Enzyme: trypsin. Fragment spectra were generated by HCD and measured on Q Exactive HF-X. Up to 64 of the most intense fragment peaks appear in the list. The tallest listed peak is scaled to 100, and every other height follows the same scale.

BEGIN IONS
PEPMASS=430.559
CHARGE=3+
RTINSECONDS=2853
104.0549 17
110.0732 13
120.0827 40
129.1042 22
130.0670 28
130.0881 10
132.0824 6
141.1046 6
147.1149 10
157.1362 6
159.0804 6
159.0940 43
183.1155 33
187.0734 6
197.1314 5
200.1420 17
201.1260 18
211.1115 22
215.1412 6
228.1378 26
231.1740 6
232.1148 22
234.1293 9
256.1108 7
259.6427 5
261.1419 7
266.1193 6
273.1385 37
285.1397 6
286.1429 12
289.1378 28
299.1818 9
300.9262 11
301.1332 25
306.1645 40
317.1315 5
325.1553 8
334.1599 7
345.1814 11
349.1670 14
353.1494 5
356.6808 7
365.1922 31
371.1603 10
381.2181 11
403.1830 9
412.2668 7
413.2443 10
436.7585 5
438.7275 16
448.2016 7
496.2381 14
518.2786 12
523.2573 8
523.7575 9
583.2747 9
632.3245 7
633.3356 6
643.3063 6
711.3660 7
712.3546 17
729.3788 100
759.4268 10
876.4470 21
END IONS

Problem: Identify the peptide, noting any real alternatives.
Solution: LNWFPNHFSK, probability 99%

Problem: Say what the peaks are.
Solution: immonium H = 110.0732, immonium F = 120.0827, y1-H2O = 129.1042, y1-NH3 = 130.0881, y1 = 147.1149, immonium W = 159.0940, a2 = 200.1420, b2-NH3 = 211.1115, b2 = 228.1378, y4++ = 259.6427, internal-NW-CO = 273.1385, internal-HF = 285.1397, internal-NW = 301.1332, internal-WF-CO = 306.1645, internal-WF = 334.1599, internal-PNH = 349.1670, y6-NH3++ = 356.6808, y6++ = 365.1922, y3 = 381.2181, y7++ = 438.7275, internal-NWF = 448.2016, internal-FPNH = 496.2381, y4 = 518.2786, y8-NH3++ = 523.2573, y8-NH3++ 13C = 523.7575, y5 = 632.3245, y6-H2O = 711.3660, y6-NH3 = 712.3546, y6 = 729.3788, y7 = 876.4470

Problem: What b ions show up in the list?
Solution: b2.

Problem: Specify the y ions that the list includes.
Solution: y1, y3, y4, y5, y6 and y7.

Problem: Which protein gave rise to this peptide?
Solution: ABC transporter (ATP-binding protein) (ecsA, A0A2X0QRP1, Brochothrix thermosphacta), residues 134 to 143; number of other genes with the same peptide: 1.